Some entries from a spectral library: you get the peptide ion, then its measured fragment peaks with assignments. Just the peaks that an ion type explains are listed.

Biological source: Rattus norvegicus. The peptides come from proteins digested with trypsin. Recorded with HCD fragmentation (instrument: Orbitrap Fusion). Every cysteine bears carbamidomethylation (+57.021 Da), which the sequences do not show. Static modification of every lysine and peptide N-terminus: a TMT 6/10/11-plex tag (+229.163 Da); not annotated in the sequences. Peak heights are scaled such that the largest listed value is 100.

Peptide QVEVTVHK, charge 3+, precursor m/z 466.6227
173.128=4.6 internal VT-CO | 183.113=3.6 internal VT-H2O | 201.123=3.6 internal VT | 229.118=2.3 internal VE | 230.170=50.8 intact tag | 237.134=2.5 internal VH | 257.171=54.1 y2^2 | 306.705=2.7 y3^2 | 320.172=1.4 internal TVH-H2O | 330.234=9.3 a1
338.182=2.2 internal TVH | 357.229=1.5 y4^2 | 358.229=48.2 b1 | 359.250=1.5 y1-NH3 | 376.276=81.7 y1 | 429.303=9.5 a2 | 457.297=43.6 b2 | 495.325=3.0 y2-H2O | 513.335=58.1 y2 | 558.345=13.6 a3
586.340=100.0 b3 | 612.404=10.4 y3 | 657.414=8.6 a4 | 685.408=34.3 b4 | 713.451=5.7 y4 | 758.461=4.4 a5 | 768.446=17.8 b5-H2O | 786.456=18.4 b5 | 812.520=1.5 y5 | 857.530=1.6 a6
867.514=2.8 b6-H2O | 885.524=1.7 b6
Estimated probability: 0.99